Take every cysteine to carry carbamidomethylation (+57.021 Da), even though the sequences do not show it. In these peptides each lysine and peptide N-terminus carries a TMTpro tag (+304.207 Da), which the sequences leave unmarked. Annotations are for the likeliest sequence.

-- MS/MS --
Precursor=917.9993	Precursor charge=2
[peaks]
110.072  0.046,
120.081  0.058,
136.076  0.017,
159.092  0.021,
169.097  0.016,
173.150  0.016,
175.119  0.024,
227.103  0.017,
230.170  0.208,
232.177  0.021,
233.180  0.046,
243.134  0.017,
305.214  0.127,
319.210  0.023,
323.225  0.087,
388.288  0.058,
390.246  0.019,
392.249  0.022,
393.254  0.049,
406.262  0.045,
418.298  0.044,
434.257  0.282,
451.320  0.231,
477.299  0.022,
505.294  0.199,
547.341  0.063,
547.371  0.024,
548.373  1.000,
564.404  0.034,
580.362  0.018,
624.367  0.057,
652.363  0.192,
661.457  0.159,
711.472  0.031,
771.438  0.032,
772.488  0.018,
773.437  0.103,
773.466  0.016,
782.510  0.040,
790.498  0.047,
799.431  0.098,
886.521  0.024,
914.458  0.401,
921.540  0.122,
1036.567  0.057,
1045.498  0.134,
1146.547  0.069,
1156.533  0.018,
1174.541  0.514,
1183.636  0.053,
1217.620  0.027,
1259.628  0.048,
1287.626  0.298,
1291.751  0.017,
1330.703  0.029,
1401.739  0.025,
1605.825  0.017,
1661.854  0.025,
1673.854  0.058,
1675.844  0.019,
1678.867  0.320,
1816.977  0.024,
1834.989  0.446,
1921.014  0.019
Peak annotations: 451.320 y(1) | 548.373 y(2) | 661.457 y(3) | 790.498 y(4) | 921.540 y(5) | 1036.567 y(6) | 1183.636 y(7) | 1330.703 y(8) | 1401.739 y(9) | 434.257 b(1) | 505.294 b(2) | 652.363 b(3) | 799.431 b(4) | 914.458 b(5) | 1045.498 b(6) | 1174.541 b(7) | 1287.626 b(8) | 772.488 y(4)-H2O | 773.466 y(4)-NH3 | 1156.533 b(7)-H2O | 406.262 a(1) | 477.299 a(2) | 624.367 a(3) | 771.438 a(4) | 1146.547 a(7) | 1259.628 a(8) | 1834.989 parent | 243.134 EL internal | 120.081 imm. F | 305.214 cleaved tag
Proposed peptide: EAFFDMELPK (prob. 99%)
PTMs: only the fixed ones
Formula: C73[13C]14H133N13[15N]4O23S
Precursor error: +0.5 ppm
Bonds covered: 9 of 9
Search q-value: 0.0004
Protein's organism: Python bivittatus

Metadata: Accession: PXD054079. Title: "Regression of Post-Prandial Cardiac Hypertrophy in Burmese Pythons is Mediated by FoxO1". Sample species: Python bivittatus. Protease used: trypsin. The mass spectrometer was Q Exactive HF-X. Fragment m/z values are singly charged equivalents where a charge could be assigned, and as recorded otherwise.